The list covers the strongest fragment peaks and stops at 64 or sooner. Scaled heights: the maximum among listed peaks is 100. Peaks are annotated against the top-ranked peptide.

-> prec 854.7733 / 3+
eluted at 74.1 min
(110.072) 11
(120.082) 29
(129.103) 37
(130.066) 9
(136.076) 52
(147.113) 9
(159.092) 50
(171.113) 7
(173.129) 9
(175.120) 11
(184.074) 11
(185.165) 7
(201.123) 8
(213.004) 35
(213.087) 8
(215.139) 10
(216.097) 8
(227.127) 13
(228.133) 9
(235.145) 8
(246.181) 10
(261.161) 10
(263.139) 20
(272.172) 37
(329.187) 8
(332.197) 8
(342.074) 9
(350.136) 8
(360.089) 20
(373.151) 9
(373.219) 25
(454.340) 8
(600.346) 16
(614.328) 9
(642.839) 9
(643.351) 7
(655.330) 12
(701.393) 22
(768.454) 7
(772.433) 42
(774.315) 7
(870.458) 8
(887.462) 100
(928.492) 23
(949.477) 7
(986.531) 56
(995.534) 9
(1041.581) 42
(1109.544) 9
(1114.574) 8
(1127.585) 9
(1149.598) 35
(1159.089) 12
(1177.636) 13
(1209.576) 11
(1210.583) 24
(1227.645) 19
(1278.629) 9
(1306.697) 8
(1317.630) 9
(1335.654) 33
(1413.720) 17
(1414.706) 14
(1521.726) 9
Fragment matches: [(175.120, "y1"), (272.172, "y2"), (373.219, "y3"), (600.346, "y5"), (701.393, "y6"), (772.433, "y7"), (887.462, "y8"), (986.531, "y9"), (1149.598, "y10"), (1278.629, "y11"), (1335.654, "y12"), (1521.726, "y13"), (454.340, "b4"), (768.454, "b8"), (928.492, "b9"), (1041.581, "b10"), (1227.645, "b11"), (614.328, "b11++"), (642.839, "b12++"), (1413.720, "b13"), (235.145, "y4-NH3++"), (1317.630, "y12-H2O"), (171.113, "int IG"), (215.139, "int LT"), (216.097, "int TN"), (228.133, "int NL"), (263.139, "int YV"), (350.136, "int GEY"), (373.151, "int WGE"), (136.076, "imm Y"), (159.092, "imm W")]
Best match: KLVIGGEAC(+57.02)LWGEYVDATNLTPR [confident]
Molecular formula: C114H180N30O35S | Protein: Beta-hexosaminidase (hexb, A0A8M2BJ34) | Species: Danio rerio | Measured neutral mass: 2561.298 Da

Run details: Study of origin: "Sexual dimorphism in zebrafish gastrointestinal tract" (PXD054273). Origin (species): Danio rerio. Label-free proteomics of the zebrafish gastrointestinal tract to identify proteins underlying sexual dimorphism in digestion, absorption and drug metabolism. The sample: material: gastrointestinal tract. Digested with trypsin. Measured on Q Exactive HF (HCD).